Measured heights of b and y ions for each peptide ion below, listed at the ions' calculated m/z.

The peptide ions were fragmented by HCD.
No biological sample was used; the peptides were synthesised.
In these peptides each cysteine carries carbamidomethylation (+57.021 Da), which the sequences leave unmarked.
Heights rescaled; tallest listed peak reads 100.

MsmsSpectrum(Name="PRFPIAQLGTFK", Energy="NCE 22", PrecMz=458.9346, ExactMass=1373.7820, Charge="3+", mz=np.array([147.113,249.645,254.161,283.171,294.181,306.187,341.705,347.200,382.719,401.230,405.735,452.250,462.277,565.334,611.366,639.372,682.404,693.393,764.430,810.462]), rel=np.array([17,28,12,12,10,60,60,14,16,39,73,100,26,97,57,16,26,51,88,30]), ion=["y(1)","b(4)++","b(2)","y(5)++","y(2)","b(5)++","b(6)++","y(6)++","y(7)++","b(3)","b(7)++","y(4)","b(8)++","y(5)","b(5)","y(11)++","b(6)","y(6)","y(7)","b(7)"])

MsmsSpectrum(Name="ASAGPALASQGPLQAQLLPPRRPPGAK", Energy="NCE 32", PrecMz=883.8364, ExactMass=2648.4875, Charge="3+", mz=np.array([147.113,159.076,287.135,384.188,455.225,469.277,488.296,568.309,639.346,726.378,870.026,898.536,962.566,975.585,1006.082,1041.600,1098.142,1133.661,1182.187]), rel=np.array([12,11,10,5,20,13,7,15,7,6,24,64,32,7,77,100,31,15,8]), ion=["y(1)","b(2)","b(4)","b(5)","b(6)","y(5)","y(9)++","b(7)","b(8)","b(9)","y(16)++","y(17)++","y(18)++","y(9)","y(19)++","y(20)++","y(21)++","y(22)++","y(23)++"])

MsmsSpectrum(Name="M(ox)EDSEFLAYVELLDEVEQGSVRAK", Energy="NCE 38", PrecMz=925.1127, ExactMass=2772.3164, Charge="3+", mz=np.array([147.113,218.150,277.085,374.251,392.112,473.319,479.144,560.352,608.187,617.373,745.432,755.255,786.915,836.449,868.339,874.474,939.376,973.543,1102.585,1217.612,1313.648,1330.696,1443.780,1572.823,1671.891,1834.954,1905.992]), rel=np.array([6,8,56,18,45,9,10,9,13,54,63,15,5,6,11,75,25,54,70,100,10,72,37,42,17,10,5]), ion=["y(1)","y(2)","b(2)","y(3)","b(3)","y(4)","b(4)","y(5)","b(5)","y(6)","y(7)","b(6)","y(14)++","y(15)++","b(7)","y(8)","b(8)","y(9)","y(10)","y(11)","y(23)++","y(12)","y(13)","y(14)","y(15)","y(16)","y(17)"])

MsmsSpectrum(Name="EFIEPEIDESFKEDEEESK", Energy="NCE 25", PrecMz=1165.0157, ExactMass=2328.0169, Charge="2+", mz=np.array([234.145,277.118,363.187,390.202,519.245,621.273,736.300,736.307,865.342,905.897,970.418,993.437,1026.960,1100.494,1140.505,1356.580,1471.607,1713.734,1810.786,1939.829]), rel=np.array([6,18,5,8,7,5,5,5,5,100,17,6,24,5,5,8,15,4,42,5]), ion=["y(2)","b(2)","y(3)","b(3)","b(4)","y(5)","y(6)","y(12)++","y(7)","y(15)++","y(16)++","y(8)","y(17)++","y(18)++","y(9)","y(11)","y(12)","y(14)","y(15)","y(16)"])

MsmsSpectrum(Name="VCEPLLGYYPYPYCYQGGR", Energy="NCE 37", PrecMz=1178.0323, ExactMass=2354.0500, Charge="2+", mz=np.array([175.119,232.140,260.106,289.162,389.149,417.220,580.284,740.314,1000.431,1163.494,1260.547,1423.610,1586.673,1643.695,1756.779,1966.916]), rel=np.array([9,3,25,5,13,4,10,8,45,8,100,39,11,49,10,3]), ion=["y(1)","y(2)","b(2)","y(3)","b(3)","y(4)","y(5)","y(6)","y(8)","y(9)","y(10)","y(11)","y(12)","y(13)","y(14)","y(16)"])

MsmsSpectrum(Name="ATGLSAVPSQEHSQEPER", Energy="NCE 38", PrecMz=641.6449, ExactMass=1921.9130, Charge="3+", mz=np.array([173.092,175.119,230.114,304.162,343.198,373.177,401.214,441.707,506.228,530.257,570.257,613.773,633.310,658.315,662.300,711.834,745.348,747.353,882.406,1011.449,1139.508,1226.540,1323.592]), rel=np.array([35,45,17,4,5,4,49,11,4,11,4,21,6,13,100,10,35,5,40,23,8,14,52]), ion=["b(2)","y(1)","b(3)","y(2)","b(4)","y(6)++","y(3)","y(7)++","y(8)++","y(4)","y(9)++","y(10)++","b(13)++","y(5)","y(11)++","y(12)++","y(6)","y(13)++","y(7)","y(8)","y(9)","y(10)","y(11)"])

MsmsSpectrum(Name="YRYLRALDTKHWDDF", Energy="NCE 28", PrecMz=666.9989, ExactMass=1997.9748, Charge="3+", mz=np.array([166.086,281.113,320.172,376.714,396.140,468.774,483.235,526.288,576.812,582.219,640.859,709.389,719.278,802.428,840.412,859.942,917.455,948.421,1051.568]), rel=np.array([15,10,4,7,3,1,1,100,4,11,85,33,20,7,5,7,3,10,2]), ion=["y(1)","y(2)","b(2)","b(5)++","y(3)","b(7)++","b(3)","b(8)++","b(9)++","y(4)","b(10)++","b(11)++","y(5)","b(12)++","y(13)++","b(13)++","b(14)++","y(7)","b(8)"])

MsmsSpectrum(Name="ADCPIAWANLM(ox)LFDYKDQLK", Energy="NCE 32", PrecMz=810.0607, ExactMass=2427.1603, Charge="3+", mz=np.array([147.113,187.071,260.197,347.102,388.255,397.724,444.155,455.237,503.282,528.772,557.239,585.314,628.276,631.377,658.831,715.373,772.395,794.441,807.913,814.355,900.953,909.468,936.472,993.014,1041.540,1056.536,1121.555,1169.620,1316.656,1429.740,1543.782,1614.820]), rel=np.array([17,29,12,100,13,8,10,3,26,5,11,4,13,14,7,8,19,31,43,8,48,34,60,12,59,39,2,27,17,7,7,7]), ion=["y(1)","b(2)","y(2)","b(3)","y(3)","y(6)++","b(4)","y(7)++","y(4)","y(8)++","b(5)","y(9)++","b(6)","y(5)","y(10)++","y(11)++","y(12)++","y(6)","y(13)++","b(7)","y(14)++","y(7)","y(15)++","y(16)++","y(17)++","y(8)","y(18)++","y(9)","y(10)","y(11)","y(12)","y(13)"])

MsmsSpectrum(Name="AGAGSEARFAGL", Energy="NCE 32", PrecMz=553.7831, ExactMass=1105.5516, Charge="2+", mz=np.array([129.066,132.102,189.123,200.103,257.124,260.160,344.156,350.672,382.208,407.229,424.206,425.725,454.235,459.725,473.199,488.236,489.754,518.265,544.236,563.330,634.367,700.337,763.410,847.406,850.442,907.463,918.443,975.464,978.500,1035.522]), rel=np.array([56,21,41,23,12,5,4,3,1,3,5,4,4,1,2,2,2,2,1,21,66,10,54,17,51,100,17,10,17,12]), ion=["b(2)","y(1)","y(2)","b(3)","b(4)","y(3)","b(5)","b(8)++","y(7)++","y(4)","b(9)++","y(8)++","y(9)++","b(10)++","b(6)","b(11)++","y(10)++","y(11)++","b(7)","y(5)","y(6)","b(8)","y(7)","b(9)","y(8)","y(9)","b(10)","b(11)","y(10)","y(11)"])

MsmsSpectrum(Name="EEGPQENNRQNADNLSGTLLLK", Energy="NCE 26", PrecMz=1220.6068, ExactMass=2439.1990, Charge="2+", mz=np.array([147.113,260.197,373.281,486.365,644.434,670.268,731.466,844.550,855.377,950.498,958.593,977.928,1034.470,1091.012,1091.564,1147.554,1156.085,1182.513,1367.594,1482.620,1709.747,1796.779]), rel=np.array([6,15,22,14,17,10,14,6,7,6,56,15,20,32,100,19,16,9,7,40,10,6]), ion=["y(1)","y(2)","y(3)","y(4)","y(6)","b(6)","y(7)","y(8)","b(15)++","y(17)++","y(9)","b(18)++","b(19)++","b(20)++","y(20)++","b(21)++","y(21)++","b(10)","b(12)","b(13)","b(15)","b(16)"])

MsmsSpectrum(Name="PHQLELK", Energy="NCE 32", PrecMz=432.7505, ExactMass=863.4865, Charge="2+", mz=np.array([147.113,235.119,260.197,363.178,384.224,502.324,605.304,630.382,767.441]), rel=np.array([76,80,41,20,100,19,35,32,33]), ion=["y(1)","b(2)","y(2)","b(3)","y(6)++","y(4)","b(5)","y(5)","y(6)"])

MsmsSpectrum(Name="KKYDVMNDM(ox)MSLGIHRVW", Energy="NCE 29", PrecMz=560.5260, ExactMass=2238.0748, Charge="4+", mz=np.array([129.102,205.097,257.197,268.147,299.166,355.708,383.202,384.219,440.761,460.267,484.277,492.236,497.737,535.287,549.797,571.254,597.326,623.315,634.356,680.829,710.410,737.850,765.396,767.431,803.370,879.439,880.515,967.547]), rel=np.array([100,65,3,5,11,2,4,10,4,18,17,3,13,12,22,4,43,14,21,22,7,24,8,35,7,7,9,9]), ion=["b(2)++","y(1)","b(2)","b(4)++","y(4)++","y(5)++","b(6)++","y(6)++","y(7)++","y(3)","y(8)++","y(12)+++","b(8)++","b(4)","y(9)++","b(9)++","y(4)","y(10)++","b(5)","y(11)++","y(5)","y(12)++","b(6)","y(6)","y(13)++","b(7)","y(7)","y(8)"])

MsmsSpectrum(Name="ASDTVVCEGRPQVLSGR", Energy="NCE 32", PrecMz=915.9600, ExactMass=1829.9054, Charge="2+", mz=np.array([159.076,175.119,232.140,274.103,319.172,375.151,432.257,456.772,474.219,485.283,531.325,549.804,573.288,629.820,679.354,728.888,733.319,756.436,779.412,836.925,862.361,880.441,912.537,969.559,1075.484,1258.632,1300.595,1399.663,1512.748,1656.801]), rel=np.array([1,13,3,3,6,12,6,1,8,20,2,3,3,4,3,3,2,26,100,7,2,3,1,4,10,2,1,3,2,4]), ion=["b(2)","y(1)","y(2)","b(3)","y(3)","b(4)","y(4)","y(8)++","b(5)","y(9)++","y(5)","y(10)++","b(6)","y(11)++","y(12)++","y(13)++","b(7)","y(7)","y(14)++","y(15)++","b(8)","y(16)++","y(8)","y(9)","b(10)","y(11)","b(12)","b(13)","b(14)","b(16)"])